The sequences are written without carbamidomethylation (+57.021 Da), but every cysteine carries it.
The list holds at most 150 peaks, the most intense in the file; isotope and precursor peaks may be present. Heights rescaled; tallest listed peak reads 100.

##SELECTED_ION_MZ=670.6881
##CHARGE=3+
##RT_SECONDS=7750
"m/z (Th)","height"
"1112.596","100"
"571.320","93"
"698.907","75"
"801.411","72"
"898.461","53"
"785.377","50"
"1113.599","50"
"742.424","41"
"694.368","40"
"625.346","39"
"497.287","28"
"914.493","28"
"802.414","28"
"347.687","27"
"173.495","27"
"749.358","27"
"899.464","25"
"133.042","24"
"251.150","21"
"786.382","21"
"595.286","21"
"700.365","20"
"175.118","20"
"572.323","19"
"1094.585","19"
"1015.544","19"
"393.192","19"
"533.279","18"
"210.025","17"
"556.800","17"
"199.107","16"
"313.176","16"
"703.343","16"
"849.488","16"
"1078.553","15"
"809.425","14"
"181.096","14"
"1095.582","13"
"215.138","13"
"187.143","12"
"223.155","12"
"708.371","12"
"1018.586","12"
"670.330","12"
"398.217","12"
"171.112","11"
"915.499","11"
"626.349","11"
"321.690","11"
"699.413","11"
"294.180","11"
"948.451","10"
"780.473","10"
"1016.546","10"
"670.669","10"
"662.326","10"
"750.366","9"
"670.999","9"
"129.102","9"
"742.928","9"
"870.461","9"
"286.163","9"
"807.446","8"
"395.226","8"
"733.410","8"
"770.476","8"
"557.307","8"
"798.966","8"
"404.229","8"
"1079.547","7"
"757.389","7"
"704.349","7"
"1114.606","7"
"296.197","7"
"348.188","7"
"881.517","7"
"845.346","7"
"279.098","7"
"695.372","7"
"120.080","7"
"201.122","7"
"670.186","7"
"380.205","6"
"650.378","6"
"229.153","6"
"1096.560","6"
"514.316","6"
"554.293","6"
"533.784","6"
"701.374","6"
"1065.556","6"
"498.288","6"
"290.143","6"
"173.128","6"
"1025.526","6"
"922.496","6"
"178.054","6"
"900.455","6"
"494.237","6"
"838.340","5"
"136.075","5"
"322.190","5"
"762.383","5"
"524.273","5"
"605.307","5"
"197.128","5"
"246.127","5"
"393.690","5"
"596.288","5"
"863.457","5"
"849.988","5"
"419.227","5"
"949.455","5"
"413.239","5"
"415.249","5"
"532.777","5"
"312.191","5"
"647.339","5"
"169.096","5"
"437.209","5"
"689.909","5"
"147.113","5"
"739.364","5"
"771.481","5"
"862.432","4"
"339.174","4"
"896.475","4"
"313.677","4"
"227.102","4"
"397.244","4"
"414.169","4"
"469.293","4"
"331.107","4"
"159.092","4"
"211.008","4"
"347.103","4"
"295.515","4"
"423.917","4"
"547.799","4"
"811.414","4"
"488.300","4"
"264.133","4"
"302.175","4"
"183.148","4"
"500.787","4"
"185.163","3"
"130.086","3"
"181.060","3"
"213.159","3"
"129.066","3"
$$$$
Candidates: {"HIFVQCLPTITEPAIDR": "confident, 99%"}
Mods: only the fixed ones | Chemical formula: C90H144N24O26S | Monoisotopic mass: 2009.0404 Da | Mass error: +1.0 ppm | Explained intensity: 57% | Cleavages seen: 13 of 16 | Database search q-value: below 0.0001 | Organism: Mus musculus | Precursor neutral mass: 2009.042 Da
Fragment annotation: 1112.596 y(10) | 571.320 y(5) | 801.411 y(7) | 898.461 b(7) | 785.377 b(6) | 1113.599 y(10) 13C | 625.346 b(5) | 497.287 b(4) | 914.493 y(8) | 802.414 y(7) 13C | 899.464 b(7) 13C | 133.042 immonium C(cam) | 251.150 b(2) | 786.382 b(6) 13C | 700.365 y(6) | 175.118 y(1) | 572.323 y(5) 13C | 1094.585 y(10)-H2O | 1015.544 y(9) | 393.192 b(6)++ | 556.800 y(10)++ | 199.107 internal PT | 313.176 b(5)++ | 1078.553 b(9)-H2O | 181.096 internal PT-H2O | 1095.582 y(10)-H2O 13C | 215.138 internal TI | 187.143 internal TI-CO | 223.155 a(2) | 398.217 b(3) | 171.112 internal PT-CO | 915.499 y(8) 13C | 626.349 b(5) 13C | 294.180 internal LPT-H2O | 1016.546 y(9) 13C | 870.461 a(7) | 286.163 y(5)++ | 557.307 y(10)++ 13C | 1079.547 b(9)-H2O 13C | 757.389 y(13)++ | 1114.606 y(10) 13C2 | 120.080 immonium F | 380.205 b(3)-H2O | 1096.560 b(9) | 554.293 y(5)-NH3 | 701.374 y(6) 13C | 498.288 b(4) 13C | 290.143 y(2) | 197.128 internal TI-H2O | 393.690 b(6)++ 13C | 413.239 internal PTIT | 312.191 internal LPT | 647.339 b(11)-NH3++ | 169.096 internal PA | 313.677 b(5)++ 13C | 227.102 internal EP | 469.293 a(4) | 547.799 y(10)-H2O++

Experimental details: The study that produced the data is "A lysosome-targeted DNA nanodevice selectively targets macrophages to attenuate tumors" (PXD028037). The sample under study is from Mus musculus. Digestion: trypsin. Instrument used: Orbitrap Fusion Lumos. Fragmentation used: HCD.